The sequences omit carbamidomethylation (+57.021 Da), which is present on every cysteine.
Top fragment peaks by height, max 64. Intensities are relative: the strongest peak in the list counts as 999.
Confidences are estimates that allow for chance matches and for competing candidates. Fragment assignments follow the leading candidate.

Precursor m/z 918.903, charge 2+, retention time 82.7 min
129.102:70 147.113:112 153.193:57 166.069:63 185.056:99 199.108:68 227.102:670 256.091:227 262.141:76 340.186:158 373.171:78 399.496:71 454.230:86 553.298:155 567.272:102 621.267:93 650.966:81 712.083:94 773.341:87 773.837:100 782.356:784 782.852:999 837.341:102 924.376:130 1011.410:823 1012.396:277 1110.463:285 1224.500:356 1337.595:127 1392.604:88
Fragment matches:
147.113  y1
262.141  y2
621.267  y5
837.341  y7
924.376  y8
1011.410  y9
1110.463  y10
1224.500  y11
1337.595  y12
782.356  y14++
129.102  y1-H2O
373.171  y3-H2O
773.341  y14-H2O++
773.837  y14-NH3++
185.056  b2-H2O
256.091  b3-H2O
199.108  int. PE-CO
227.102  int. PE
340.186  int. PEL
454.230  int. PELN
553.298  int. PELNV
782.852  y14++ iso1
Peptide call: DSAPELNVSSSETEEDK
Estimated confidence: 0.99
Modified residues: none
Theoretical neutral mass: 1835.7909 Da
Intensity explained: 87%
Bonds covered: 10 of 16
Species: Homo sapiens
Order not fixed by the main ion series: D1-A3, P4-E5, S11-E12, T13-E15

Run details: Derived from Homo sapiens. Digestion protease: trypsin. The experiment used HCD for fragmentation.